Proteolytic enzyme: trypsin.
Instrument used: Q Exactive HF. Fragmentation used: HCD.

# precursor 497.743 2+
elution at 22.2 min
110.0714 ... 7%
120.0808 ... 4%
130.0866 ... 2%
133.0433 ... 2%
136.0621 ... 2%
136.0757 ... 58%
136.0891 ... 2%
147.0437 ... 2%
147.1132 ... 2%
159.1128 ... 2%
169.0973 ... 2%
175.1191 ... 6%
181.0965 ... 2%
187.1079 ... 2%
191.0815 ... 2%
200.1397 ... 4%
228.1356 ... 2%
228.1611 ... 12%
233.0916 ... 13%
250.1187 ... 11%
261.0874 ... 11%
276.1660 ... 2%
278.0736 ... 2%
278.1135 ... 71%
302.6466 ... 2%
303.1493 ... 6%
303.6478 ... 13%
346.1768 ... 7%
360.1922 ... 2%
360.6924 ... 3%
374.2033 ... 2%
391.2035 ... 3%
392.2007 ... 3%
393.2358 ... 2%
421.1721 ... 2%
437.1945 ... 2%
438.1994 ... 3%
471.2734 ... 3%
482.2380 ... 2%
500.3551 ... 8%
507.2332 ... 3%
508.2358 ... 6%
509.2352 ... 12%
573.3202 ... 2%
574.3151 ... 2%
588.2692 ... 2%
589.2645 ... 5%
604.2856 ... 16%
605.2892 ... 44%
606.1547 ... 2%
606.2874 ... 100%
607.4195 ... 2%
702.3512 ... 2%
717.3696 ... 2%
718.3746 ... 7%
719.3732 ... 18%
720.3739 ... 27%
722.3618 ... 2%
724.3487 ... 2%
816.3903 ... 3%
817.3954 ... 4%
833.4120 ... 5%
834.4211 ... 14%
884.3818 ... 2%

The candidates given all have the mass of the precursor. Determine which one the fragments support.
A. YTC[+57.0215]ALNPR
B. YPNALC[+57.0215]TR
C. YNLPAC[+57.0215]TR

Choose C, YNLPAC[+57.0215]TR. Matched b and y ions by option: 1 for A, 2 for B and 7 for C.

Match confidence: confident, 98%
Ions assigned:
133.04 Imm-C(cam)
136.08 Imm-Y
175.12 y1
250.12 a2
261.09 b2-NH3
276.17 y2
278.11 b2
302.65 y5++
507.23 y4
604.29 y5
717.37 y6